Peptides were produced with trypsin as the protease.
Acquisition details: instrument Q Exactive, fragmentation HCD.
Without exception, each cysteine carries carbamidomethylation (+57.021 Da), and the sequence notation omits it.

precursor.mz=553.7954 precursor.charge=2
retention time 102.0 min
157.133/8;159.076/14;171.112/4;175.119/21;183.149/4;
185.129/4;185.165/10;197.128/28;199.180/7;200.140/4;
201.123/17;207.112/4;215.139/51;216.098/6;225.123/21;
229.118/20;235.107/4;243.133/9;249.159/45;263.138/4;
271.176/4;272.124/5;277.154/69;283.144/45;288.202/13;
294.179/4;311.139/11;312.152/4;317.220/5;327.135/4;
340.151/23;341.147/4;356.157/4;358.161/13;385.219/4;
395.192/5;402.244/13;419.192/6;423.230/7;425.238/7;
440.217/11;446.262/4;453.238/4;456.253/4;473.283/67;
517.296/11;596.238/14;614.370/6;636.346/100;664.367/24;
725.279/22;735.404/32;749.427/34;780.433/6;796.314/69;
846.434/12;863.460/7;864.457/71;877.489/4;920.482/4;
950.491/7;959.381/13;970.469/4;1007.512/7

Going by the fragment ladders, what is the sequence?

The precursor is at m/z 553.7954, its charge is 2+, and its neutral mass is 1105.576 Da.

y ladder as read from the C-terminus, with water plus a proton (19.018) as the base:
y1 175.119: +156.101 = R
y2 288.202: +113.083 = L/I
y3 402.244: +114.042 = N
y4 473.283: +71.039 = A
y5 636.346: +163.063 = Y
y6 749.427: +113.081 = L/I
y7 864.457: +115.030 = D
Last y ion to MH+: 242.13 = a mass that would fit E + L/I, or K + N

b ladder, read from the N-terminal end, beginning with a proton (1.007):
b2 243.133: +242.126 = a mass that would fit E + L/I, or K + N
b3 358.161: +115.028 = D

What the steps support is [242.126]DLYANLR; they leave the rest open. Any L could be I.

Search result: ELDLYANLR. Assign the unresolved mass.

EL weighs 242.127, for the gap of 242.126.
Total: 1105.577 Da calculated, 1105.576 Da from the precursor.

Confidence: 99%
Peaks accounted for: 636.346 = y5, 864.457 = y7, 277.154 = internal LY, 473.283 = y4, 215.139 = a2, 249.159 = internal LY-CO, 749.427 = y6, 340.151 = b3-H2O, 175.119 = y1, 225.123 = b2-H2O, 229.118 = internal LD, 201.123 = internal LD-CO, 288.202 = y2, 402.244 = y3, 358.161 = b3, 243.133 = b2, 207.112 = internal YA-CO, 456.253 = y4-NH3, 235.107 = internal YA, 385.219 = y3-NH3, 453.238 = b4-H2O, 271.176 = y2-NH3